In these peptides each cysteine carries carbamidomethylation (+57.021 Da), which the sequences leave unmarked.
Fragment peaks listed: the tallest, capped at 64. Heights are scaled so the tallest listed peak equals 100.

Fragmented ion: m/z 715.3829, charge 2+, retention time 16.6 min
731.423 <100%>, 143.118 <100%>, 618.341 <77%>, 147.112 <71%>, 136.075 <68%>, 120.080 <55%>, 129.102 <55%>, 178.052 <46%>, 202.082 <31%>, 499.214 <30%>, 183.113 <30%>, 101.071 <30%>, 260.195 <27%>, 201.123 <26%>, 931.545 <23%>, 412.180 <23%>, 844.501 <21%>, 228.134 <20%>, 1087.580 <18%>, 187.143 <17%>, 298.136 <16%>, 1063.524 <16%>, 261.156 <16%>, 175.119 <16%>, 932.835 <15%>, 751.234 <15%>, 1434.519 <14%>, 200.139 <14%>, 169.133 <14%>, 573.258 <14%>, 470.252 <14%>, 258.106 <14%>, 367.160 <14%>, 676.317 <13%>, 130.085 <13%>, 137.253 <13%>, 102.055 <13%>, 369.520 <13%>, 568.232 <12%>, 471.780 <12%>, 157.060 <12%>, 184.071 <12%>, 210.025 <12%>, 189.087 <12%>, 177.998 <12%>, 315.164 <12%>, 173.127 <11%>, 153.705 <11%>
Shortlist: {"[Gln->pyro-Glu]-QVSNSSLLTEQLK": 0.99}
Mods: cyclisation to pyroglutamate on the N-terminus | Calculated mass: 1428.7460 Da | Precursor mass error: +3.7 ppm | Share of listed intensity explained: 44% | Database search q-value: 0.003 | Protein: Midasin (mdn1, Q869L3) | Organism: Dictyostelium discoideum | Measured neutral mass: 1428.751 Da | Stretches of unproven order: Q1-S3, T9-Q11
Peak assignments: 731.423 = y6; 618.341 = y5; 147.112 = y1; 129.102 = y1-H2O; 499.214 = b5; 183.113 = a2; 101.071 = immonium Q; 260.195 = y2; 931.545 = y8; 412.180 = b4; 844.501 = y7; 298.136 = b3; 130.085 = y1-NH3; 102.055 = immonium E; 568.232 = b6-H2O

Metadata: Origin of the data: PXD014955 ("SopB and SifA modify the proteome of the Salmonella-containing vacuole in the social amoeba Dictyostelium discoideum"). Species listed for the study: Dictyostelium discoideum and Salmonella enterica subsp. enterica serovar Typhimurium str. 14028S. Experimental condition: fraction: gel slice 1. The protein sample was treated with trypsin for digestion. Setup: Q Exactive, HCD.